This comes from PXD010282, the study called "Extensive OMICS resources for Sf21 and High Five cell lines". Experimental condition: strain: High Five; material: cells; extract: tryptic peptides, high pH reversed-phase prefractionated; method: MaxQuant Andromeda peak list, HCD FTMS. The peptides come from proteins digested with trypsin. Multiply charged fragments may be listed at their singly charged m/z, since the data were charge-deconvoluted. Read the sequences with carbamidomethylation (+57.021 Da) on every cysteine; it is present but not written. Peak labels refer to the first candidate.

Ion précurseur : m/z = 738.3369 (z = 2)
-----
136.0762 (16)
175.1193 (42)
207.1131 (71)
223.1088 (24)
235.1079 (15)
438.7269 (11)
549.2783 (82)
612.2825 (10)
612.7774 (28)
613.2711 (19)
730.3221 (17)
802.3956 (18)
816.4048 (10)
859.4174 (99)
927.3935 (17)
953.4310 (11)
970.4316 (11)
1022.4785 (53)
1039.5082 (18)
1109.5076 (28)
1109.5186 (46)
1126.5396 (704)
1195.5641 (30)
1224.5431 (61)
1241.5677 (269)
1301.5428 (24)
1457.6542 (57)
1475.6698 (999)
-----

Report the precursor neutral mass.
(m/z − 1.00728) × 2 = 1474.659 Da.

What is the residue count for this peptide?
A total of 13 residues.

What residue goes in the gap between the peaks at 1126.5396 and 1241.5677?
The residue matching the gap of 115.0281 is asparagine (N) with deamidation, residue mass 115.0269.

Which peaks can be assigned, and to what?
136.0762 is imm(Y), 175.1193 is y1, 207.1131 is a2, 235.1079 is b2, 438.7269 is y8(2+), 549.2783 is y4, 612.2825 is y11-H2O(2+), 612.7774 is y11-NH3(2+), 802.3956 is y7-NH3, 859.4174 is y8-NH3, 927.3935 is b9, 1022.4785 is y9-NH3, 1039.5082 is y9, 1109.5076 is y10-NH3, 1126.5396 is y10, 1224.5431 is y11-NH3, 1241.5677 is y11, 1475.6698 is precursor

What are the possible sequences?
SFN(+0.98)SYGGGRPYNR
Confidence: 0.99

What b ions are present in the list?
b2 and b9.

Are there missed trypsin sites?
Missed cleavages: none.

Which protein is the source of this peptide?
RNA-binding protein Rsf1 (LOC118265479, A0A2H1V327, Spodoptera frugiperda), residues 112 to 124 (shared; other genes: 1).

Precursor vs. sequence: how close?
The m/z calculates to 738.3367, so the error is +0.2 ppm.